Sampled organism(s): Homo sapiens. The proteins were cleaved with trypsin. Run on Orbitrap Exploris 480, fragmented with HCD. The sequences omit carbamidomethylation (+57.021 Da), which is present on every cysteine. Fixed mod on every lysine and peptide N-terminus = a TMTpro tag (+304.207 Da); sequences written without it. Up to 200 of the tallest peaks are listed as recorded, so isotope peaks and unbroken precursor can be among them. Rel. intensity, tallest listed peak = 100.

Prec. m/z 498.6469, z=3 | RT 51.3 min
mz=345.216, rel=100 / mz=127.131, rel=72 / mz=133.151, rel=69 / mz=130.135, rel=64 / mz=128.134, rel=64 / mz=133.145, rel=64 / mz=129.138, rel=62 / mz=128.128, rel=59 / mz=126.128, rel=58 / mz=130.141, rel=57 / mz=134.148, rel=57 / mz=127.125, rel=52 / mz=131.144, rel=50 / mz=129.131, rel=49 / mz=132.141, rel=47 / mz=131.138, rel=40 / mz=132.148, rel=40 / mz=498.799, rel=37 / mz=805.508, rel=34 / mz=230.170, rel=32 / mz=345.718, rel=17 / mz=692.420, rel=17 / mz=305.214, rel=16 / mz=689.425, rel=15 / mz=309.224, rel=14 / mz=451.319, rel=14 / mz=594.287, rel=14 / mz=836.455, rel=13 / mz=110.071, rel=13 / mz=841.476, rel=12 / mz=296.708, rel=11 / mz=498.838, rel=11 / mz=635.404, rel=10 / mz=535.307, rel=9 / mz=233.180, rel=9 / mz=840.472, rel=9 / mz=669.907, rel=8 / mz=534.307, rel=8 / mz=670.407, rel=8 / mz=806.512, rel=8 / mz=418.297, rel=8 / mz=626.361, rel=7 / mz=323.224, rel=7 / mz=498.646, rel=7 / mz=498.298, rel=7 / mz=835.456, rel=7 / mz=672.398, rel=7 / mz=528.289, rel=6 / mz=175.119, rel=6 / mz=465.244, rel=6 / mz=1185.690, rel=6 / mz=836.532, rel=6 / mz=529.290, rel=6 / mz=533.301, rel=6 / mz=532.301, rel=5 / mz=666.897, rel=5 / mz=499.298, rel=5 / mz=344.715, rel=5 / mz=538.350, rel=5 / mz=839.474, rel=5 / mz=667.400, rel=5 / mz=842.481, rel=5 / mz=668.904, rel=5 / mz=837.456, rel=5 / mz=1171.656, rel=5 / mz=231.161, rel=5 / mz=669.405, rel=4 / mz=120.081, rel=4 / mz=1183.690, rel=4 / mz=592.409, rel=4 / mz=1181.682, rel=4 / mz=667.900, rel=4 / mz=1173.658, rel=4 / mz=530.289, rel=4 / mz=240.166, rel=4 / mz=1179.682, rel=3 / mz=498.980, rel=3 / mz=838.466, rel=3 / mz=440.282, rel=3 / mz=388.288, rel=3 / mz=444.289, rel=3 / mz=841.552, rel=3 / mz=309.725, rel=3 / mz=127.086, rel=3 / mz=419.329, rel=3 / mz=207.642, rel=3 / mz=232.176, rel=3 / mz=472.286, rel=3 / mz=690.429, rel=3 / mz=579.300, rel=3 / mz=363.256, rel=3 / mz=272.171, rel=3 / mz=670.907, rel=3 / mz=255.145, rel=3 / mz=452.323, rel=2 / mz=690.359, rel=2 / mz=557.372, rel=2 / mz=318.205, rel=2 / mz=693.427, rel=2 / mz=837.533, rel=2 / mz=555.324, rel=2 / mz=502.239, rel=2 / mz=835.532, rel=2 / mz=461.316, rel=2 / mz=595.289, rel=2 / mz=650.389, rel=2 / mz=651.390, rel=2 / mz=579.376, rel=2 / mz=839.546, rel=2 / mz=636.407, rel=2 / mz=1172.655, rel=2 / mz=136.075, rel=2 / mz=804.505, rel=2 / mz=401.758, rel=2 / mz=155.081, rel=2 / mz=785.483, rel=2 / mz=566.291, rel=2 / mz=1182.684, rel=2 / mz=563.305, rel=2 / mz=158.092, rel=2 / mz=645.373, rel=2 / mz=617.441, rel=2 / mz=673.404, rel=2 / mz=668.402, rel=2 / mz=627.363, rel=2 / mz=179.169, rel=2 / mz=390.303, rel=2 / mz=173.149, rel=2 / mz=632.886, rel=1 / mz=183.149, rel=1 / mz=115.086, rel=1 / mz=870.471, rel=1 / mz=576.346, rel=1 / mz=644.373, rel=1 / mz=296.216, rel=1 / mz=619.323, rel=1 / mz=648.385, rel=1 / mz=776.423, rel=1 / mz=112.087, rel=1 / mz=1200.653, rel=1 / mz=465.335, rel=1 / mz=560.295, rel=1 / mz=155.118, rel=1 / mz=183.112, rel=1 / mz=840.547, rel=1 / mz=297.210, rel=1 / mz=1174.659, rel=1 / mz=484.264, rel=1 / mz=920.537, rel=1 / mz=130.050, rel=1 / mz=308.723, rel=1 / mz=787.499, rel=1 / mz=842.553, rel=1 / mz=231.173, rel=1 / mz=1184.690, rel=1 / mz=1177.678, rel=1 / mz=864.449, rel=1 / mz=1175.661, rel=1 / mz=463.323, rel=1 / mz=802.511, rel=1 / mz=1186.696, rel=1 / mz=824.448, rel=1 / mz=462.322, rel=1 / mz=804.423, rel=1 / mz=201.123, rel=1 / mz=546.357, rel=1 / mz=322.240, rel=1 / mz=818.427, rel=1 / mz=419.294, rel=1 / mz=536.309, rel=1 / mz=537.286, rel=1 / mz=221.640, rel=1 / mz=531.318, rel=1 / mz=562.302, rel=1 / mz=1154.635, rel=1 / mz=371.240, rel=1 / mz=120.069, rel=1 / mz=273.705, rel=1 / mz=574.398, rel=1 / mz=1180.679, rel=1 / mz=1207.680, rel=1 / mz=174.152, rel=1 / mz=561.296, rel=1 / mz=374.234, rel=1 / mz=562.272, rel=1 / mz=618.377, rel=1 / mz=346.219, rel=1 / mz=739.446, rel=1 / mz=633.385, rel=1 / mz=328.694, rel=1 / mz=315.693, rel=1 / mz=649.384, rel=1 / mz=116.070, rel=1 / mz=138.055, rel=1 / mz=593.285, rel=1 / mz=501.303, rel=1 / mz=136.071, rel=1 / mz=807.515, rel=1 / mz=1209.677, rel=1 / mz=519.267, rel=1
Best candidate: RLN(deam)IGPSK
Estimated confidence: 99%
Modified residues: deamidation on N3; Molecular formula: C54[13C]14H118N14[15N]4O18; Calculated mass: 1492.9223 Da; Bond coverage: 7 of 7; Protein: Collagen alpha-3(VI) chain (COL6A3, P12111); Taxon: Homo sapiens; Measured neutral mass: 1492.919 Da
Labelled peaks: y1 = 451.319 | y2 = 538.350 | y3 = 635.404 | y3++ = 318.205 | y4 = 692.420 | y5 = 805.508 | y6 = 920.537 | b1 = 461.316 | b1++ = 231.161 | b2 = 574.398 | b3 = 689.425 | b3++ = 345.216 | b4 = 802.511 | b4++ = 401.758 | y3-NH3 = 618.377 | y5-H2O = 787.499 | b2-NH3 = 557.372 | b3-NH3 = 672.398 | b4-NH3 = 785.483 | precursor+++ = 498.646 | immonium R-NH3 = 112.087 | whole tag = 305.214 | tag reporter = 126.128 | tag reporter = 127.125 | tag reporter = 127.131 | tag reporter = 128.128 | tag reporter = 128.134 | tag reporter = 129.131 | tag reporter = 129.138 | tag reporter = 130.135 | tag reporter = 130.141 | tag reporter = 131.138 | tag reporter = 131.144 | tag reporter = 132.141 | tag reporter = 132.148 | tag reporter = 133.145 | tag reporter = 133.151 | tag reporter = 134.148 | b3++ 13C = 345.718 | b3++ 13C2 = 346.219 | y1 13C = 452.323 | b1 13C = 462.322 | precursor+++ 13C = 498.980 | y3 13C = 636.407 | b3-NH3 13C = 673.404 | b3 13C = 690.429 | y4 13C = 693.427 | y5 13C = 806.512 | y5 13C2 = 807.515